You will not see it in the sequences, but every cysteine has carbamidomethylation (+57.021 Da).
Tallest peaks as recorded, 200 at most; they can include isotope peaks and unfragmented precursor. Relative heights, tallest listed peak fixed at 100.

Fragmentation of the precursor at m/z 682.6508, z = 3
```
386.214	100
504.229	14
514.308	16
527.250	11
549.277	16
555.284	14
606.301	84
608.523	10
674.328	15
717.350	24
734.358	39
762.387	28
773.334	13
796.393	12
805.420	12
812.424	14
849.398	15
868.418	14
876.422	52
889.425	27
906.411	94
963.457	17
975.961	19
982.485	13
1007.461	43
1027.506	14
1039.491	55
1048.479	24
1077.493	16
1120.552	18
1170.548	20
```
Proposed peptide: KTAENFANYTGDQGYPGGR
Match probability: 99%
Molecular formula: C88H128N26O31
Calculated mass: 2044.9239 Da
Explained intensity: 66%
Observed mass: 2044.931 Da
Stretches of unproven order: K1-A7, P16-R19
Explained peaks:
  386.214 y4
  504.229 y10++
  527.250 b5-NH3
  549.277 y5
  606.301 y6
  674.328 b6-NH3
  734.358 y7
  762.387 b7
  849.398 y8
  876.422 b8
  906.411 y9
  1007.461 y10
  1039.491 b9

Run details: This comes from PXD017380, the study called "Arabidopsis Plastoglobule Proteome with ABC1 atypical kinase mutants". Organism of origin: Arabidopsis thaliana. The sample: strain: Col-0; time: 2.5 weeks growth; medium: soil, 16 hour photoperiod. The peptides come from proteins digested with trypsin. Instrument: Q Exactive.